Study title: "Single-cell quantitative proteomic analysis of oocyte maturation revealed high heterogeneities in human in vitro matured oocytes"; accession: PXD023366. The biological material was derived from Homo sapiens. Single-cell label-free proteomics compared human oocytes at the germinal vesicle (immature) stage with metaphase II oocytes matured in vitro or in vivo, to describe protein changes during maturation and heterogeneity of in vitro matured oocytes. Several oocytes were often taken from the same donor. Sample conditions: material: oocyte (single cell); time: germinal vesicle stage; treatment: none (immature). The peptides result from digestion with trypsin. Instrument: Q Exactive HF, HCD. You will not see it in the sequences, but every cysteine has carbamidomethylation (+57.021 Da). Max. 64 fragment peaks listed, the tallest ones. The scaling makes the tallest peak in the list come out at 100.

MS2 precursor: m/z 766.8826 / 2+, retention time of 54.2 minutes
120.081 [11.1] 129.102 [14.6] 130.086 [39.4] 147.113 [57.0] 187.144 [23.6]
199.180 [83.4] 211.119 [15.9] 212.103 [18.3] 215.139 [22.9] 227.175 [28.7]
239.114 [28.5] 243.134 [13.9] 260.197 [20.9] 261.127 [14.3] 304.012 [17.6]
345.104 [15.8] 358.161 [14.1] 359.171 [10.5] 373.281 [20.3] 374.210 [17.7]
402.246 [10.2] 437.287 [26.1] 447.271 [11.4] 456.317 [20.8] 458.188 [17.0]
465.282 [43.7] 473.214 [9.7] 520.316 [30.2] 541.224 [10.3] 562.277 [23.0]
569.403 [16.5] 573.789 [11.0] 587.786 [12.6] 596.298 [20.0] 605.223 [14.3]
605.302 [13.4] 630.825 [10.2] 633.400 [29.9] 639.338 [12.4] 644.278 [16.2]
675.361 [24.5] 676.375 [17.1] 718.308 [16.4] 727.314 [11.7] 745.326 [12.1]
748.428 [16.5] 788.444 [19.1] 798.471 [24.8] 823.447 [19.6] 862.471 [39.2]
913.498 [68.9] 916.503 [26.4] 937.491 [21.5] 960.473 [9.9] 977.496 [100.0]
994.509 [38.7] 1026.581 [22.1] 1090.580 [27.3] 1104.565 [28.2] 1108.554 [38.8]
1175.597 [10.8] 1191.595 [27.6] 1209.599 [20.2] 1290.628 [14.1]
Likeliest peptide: IEDAGMQLLCGGLR
Certainty: 0.99
Mods: only the fixed ones
Monoisotopic mass: 1531.7487 Da
Precursor error: +1.3 ppm
Intensity explained: 15%
Cleavages seen: 8 of 13
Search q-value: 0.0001
Protein match: NACHT, LRR and PYD domains-containing protein 11 (NLRP11, P59045)
Position in protein: 872-885
Protein's organism: Homo sapiens
Precursor neutral mass: 1531.751 Da
Order not fixed by the main ion series: I1-E2, G5-M6, G11-R14
Identified fragments:
1104.57  y10
916.50  y8
675.36  y6
562.28  y5
215.14  a2
788.44  y7
358.16  b3
1290.63  y12
243.13  b2
727.31  b7-H2O
1175.60  y11
402.25  y4
Apparently also in the isolation window: IITHPNFNGNTLDNDIM(ox)LIK, charge 3, m/z 767.06; its peaks: y1 147.11, b2 227.18, y2 260.20, y3 373.28, b4 465.28, y4 520.32, y5 633.40, b6 676.38, y6 748.43, b7 823.45, y7 862.47, b8 937.49, y8 977.50, b9 994.51, y9 1090.58, b10 1108.55, b11 1209.60